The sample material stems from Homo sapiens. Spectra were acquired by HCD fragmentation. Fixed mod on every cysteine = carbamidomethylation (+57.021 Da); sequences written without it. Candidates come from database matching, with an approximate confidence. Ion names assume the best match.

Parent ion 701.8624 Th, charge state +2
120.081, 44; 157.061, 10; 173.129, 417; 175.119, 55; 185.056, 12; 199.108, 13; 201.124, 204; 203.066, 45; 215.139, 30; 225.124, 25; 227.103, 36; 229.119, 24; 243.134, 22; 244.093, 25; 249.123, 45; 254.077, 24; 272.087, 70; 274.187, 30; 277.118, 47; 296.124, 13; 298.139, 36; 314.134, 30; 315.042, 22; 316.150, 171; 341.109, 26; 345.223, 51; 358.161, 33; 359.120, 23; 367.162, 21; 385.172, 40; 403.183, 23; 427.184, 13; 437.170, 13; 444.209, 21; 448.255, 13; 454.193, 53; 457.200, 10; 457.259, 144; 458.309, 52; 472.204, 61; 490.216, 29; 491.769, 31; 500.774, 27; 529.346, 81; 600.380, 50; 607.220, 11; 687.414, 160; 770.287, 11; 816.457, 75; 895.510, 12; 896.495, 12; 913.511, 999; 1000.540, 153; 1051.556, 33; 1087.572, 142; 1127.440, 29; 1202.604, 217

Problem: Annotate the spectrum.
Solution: 173.13 is a2 | 175.12 is y1 | 185.06 is DS-H2O internal | 199.11 is PE-CO internal | 201.12 is b2 | 203.07 is DS internal | 227.10 is PE internal | 229.12 is LD internal | 274.19 is y2 | 296.12 is SPE-H2O internal | 298.14 is b3-H2O | 314.13 is SPE internal | 316.15 is b3 | 345.22 is y3 | 385.17 is b4-H2O | 403.18 is b4 | 448.26 is y9-H2O²⁺ | 457.26 is y9²⁺ | 458.31 is y4 | 472.20 is b5-H2O | 490.22 is b5 | 491.77 is y10-H2O²⁺ | 500.77 is y10²⁺ | 529.35 is y5 | 600.38 is y6 | 687.41 is y7 | 816.46 is y8 | 913.51 is y9 | 1000.54 is y10 | 1087.57 is y11 | 1202.60 is y12

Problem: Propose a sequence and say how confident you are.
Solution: SLDSSPESAALAVR
Posterior probability: 99%
Next best: none

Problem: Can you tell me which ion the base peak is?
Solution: The peak at m/z 913.511 is y9: the last 9 residues (PESAALAVR), charge 1+.